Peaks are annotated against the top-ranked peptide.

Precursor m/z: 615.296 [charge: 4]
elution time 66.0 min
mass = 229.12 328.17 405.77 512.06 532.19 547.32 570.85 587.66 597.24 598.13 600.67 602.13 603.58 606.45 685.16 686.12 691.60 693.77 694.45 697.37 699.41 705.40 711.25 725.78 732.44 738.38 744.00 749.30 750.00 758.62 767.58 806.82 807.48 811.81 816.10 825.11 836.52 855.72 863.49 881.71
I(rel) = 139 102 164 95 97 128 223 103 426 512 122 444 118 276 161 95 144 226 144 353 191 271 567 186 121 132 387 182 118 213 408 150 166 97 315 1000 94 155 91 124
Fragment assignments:
  547.32 y5
  749.30 y7
  836.52 y8
  600.67 y11²⁺
  693.77 y12²⁺
  767.58 y13²⁺
  825.11 y14²⁺
  881.71 y15²⁺
  711.25 y19³⁺
  744.00 y20³⁺
  229.12 b2
  328.17 b3
  697.37 b7
  811.81 b14²⁺
  855.72 b15²⁺
  512.06 y13³⁺ or b5
Proposed peptides:
- VEVPSANIDFWNHISSDGSDIR	0.99
PTMs: none
Calculated mass: 2457.1561 Da
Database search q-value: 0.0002
Neutral mass: 2457.155 Da

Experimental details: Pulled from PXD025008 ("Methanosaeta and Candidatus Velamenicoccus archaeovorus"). Conditions of this sample: run type: fraction series; organism: Methanosaeta and Candidatus Velamenicoccus archaeovorus (enrichment culture); material: cells; medium: methanogenic medium with limonene as carbon source; extract: 10 000 S pellet (10kS cells); fraction: gel slice 01. The proteins were cleaved with trypsin. Instrument: LTQ Orbitrap Velos, CID. Fragment masses are of low resolution, good to about 0.5 m/z.